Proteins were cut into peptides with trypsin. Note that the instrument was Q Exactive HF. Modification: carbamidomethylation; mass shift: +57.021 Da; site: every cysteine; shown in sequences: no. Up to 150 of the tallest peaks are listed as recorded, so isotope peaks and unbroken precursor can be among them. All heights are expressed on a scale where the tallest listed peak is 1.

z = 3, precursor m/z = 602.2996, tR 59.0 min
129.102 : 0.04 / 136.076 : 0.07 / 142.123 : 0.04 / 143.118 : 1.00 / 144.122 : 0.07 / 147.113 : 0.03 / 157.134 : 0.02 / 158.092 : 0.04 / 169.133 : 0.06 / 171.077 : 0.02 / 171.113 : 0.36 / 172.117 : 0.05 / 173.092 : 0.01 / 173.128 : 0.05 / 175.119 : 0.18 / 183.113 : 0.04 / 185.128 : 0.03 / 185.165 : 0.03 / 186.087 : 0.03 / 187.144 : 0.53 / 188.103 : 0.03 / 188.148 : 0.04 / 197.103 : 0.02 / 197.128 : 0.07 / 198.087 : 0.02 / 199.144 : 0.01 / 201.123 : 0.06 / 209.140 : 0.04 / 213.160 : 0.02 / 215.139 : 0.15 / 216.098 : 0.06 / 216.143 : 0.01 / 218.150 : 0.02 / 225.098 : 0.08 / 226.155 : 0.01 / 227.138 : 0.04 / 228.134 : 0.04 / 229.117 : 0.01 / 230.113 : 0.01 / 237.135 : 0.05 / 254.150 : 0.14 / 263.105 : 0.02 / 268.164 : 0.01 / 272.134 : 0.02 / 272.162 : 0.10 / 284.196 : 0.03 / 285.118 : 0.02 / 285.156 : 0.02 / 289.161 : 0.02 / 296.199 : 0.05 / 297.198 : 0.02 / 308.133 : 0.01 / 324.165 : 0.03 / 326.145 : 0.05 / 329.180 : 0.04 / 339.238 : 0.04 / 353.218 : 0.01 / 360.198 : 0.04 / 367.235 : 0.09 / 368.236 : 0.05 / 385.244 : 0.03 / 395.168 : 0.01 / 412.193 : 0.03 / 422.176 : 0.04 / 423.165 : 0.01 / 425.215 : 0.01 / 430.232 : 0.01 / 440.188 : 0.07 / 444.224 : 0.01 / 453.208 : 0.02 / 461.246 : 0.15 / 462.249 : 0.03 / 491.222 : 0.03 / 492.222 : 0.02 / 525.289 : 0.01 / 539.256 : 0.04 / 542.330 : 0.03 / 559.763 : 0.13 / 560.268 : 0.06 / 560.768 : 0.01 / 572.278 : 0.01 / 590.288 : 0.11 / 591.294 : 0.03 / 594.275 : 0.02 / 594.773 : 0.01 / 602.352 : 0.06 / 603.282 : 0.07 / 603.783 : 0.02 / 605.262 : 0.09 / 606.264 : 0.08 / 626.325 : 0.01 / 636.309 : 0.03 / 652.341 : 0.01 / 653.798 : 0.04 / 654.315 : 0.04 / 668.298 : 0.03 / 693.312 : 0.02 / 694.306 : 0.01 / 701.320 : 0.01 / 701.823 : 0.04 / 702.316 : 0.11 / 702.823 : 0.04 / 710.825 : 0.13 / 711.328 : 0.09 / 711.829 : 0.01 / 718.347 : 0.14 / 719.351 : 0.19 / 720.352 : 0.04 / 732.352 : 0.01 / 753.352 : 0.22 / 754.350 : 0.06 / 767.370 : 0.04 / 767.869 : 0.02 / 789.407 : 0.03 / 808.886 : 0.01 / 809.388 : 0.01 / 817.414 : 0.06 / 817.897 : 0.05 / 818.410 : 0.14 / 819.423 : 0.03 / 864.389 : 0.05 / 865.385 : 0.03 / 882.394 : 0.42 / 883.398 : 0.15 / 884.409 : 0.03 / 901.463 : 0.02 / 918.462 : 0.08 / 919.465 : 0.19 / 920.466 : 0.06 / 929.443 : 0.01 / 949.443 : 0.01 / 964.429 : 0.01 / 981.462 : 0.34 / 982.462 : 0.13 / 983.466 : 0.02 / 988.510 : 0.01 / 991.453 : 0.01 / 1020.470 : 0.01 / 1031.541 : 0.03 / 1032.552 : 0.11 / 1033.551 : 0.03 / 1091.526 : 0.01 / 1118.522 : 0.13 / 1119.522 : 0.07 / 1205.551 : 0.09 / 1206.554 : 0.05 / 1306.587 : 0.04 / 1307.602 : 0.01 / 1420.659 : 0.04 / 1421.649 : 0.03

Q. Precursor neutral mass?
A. 1803.877 Da, which is the difference m/z − 1.00728 multiplied by 3.

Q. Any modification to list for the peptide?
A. Modified: yes (deamidation on Q12).

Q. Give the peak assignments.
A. 175.119 y1 | 289.161 y2 | 360.198 y3 | 461.246 y4 | 590.288 y5 | 753.352 y6 | 882.394 y7 | 981.462 y8 | 1118.522 y9 | 559.763 y9 2+ | 1205.551 y10 | 653.798 y11 2+ | 710.825 y12 2+ | 767.370 y13 2+ | 817.897 y14 2+ | 171.113 b2 | 272.162 b3 | 385.244 b4 | 158.092 y1-NH3 | 272.134 y2-NH3 | 444.224 y4-NH3 | 572.278 y5-H2O | 864.389 y7-H2O | 964.429 y8-NH3 | 594.275 y10-H2O 2+ | 701.823 y12-H2O 2+ | 702.316 y12-NH3 2+ | 808.886 y14-H2O 2+ | 254.150 b3-H2O | 367.235 b4-H2O | 143.118 a2 | 173.092 internal-TA | 186.087 internal-AN | 187.144 internal-IT-CO | 188.103 internal-NT-CO | 197.103 internal-SH-CO | 197.128 internal-IT-H2O | 198.087 internal-NT-H2O | 201.123 internal-VE-CO | 209.140 internal-HV-CO | 215.139 internal-IT | 216.098 internal-NT | 225.098 internal-SH | 228.134 internal-IN | 229.117 internal-VE | 237.135 internal-HV | 308.133 internal-TSH-H2O | 324.165 internal-SHV | 326.145 internal-TSH | 329.180 internal-TIN | 425.215 internal-TSHV | 430.232 internal-TINT | 440.188 internal-NTSH | 453.208 internal-SHVE | 136.076 immonium Y | 144.122 a2 13C | 172.117 b2 13C | 188.148 internal-IT-CO 13C | 216.143 internal-IT 13C | 368.236 b4-H2O 13C | 462.249 y4 13C | 560.268 y9 2+ 13C | 560.768 y9 2+ 13C2 | 591.294 y5 13C | 594.773 y10-H2O 2+ 13C | 702.823 y12-NH3 2+ 13C | 711.328 y12 2+ 13C | 711.829 y12 2+ 13C2 | 754.350 y6 13C | 767.869 y13 2+ 13C | 809.388 y14-H2O 2+ 13C | 865.385 y7-H2O 13C | 883.398 y7 13C | 884.409 y7 13C2 | 982.462 y8 13C | 983.466 y8 13C2 | 1119.522 y9 13C | 1206.554 y10 13C

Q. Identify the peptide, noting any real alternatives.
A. GITINTSHVEYQ(+0.98)TANR
Estimated confidence: high, 99%
Not ruled out: none

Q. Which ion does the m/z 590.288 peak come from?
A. The ion observed at m/z 590.288 is y5. It represents the last 5 residues (QTANR), charge 1+.